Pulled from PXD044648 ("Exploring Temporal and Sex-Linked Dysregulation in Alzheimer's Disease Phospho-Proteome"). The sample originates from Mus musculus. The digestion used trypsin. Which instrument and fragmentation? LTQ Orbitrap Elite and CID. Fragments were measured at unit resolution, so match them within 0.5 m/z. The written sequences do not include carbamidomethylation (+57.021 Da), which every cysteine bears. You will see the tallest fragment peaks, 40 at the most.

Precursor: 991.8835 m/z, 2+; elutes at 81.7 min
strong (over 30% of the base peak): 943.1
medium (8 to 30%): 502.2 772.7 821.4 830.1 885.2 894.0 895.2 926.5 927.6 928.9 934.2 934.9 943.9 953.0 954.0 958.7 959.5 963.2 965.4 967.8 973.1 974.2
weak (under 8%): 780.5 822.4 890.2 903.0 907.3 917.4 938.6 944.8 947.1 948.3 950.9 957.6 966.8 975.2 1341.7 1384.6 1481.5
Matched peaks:
502.2: y_4
1341.7: y_10
821.4: y_12 2+ +WN
1481.5: b_11
830.1: y_13-H3PO4 2+
926.5: y_14-H2O 2+
938.6: b_7-H2O
943.1: prec-H3PO4 2+
Proposed peptide: LLDWNS[Phospho]FNS[Phospho]DEPETR (prob. 0.85); else something else (prob. 0.15)
Modified residues: phosphorylation on S6 and phosphorylation on S9
Chemical formula: C79H117N21O35P2
Calculated mass: 1981.7496 Da
Precursor mass error: +1.4 ppm
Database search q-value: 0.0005
Protein: C2 calcium-dependent domain containing 5 (C2cd5, A0A0N4SW58)
Measured neutral mass: 1981.752 Da